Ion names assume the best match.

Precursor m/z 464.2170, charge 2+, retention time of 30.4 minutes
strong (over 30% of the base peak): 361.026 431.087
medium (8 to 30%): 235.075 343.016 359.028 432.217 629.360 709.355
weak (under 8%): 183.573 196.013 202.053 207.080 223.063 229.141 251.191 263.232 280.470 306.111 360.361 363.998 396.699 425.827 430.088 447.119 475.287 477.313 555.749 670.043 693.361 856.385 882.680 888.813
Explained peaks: 475.287 [y5]; 693.361 [y7]; 856.385 [y8]; 235.075 [b2]; 306.111 [b3]; 229.141 [y5-H2O++]; 629.360 [y7-CH4SO]; 207.080 [a2]; 432.217 [p-CH4SO++]
Ranking: {"AM[Dioxidation]AM[Oxidation]ASGLK": "tentative, 40%"}
Precursor neutral mass: 926.419 Da

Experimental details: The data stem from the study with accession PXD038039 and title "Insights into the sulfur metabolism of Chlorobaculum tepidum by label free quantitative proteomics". The sample derives from Chlorobaculum tepidum TLS. Sample details: material: whole cell lysate; time: 40 hours post incubation. Protease used: trypsin. Dissociation method: HCD.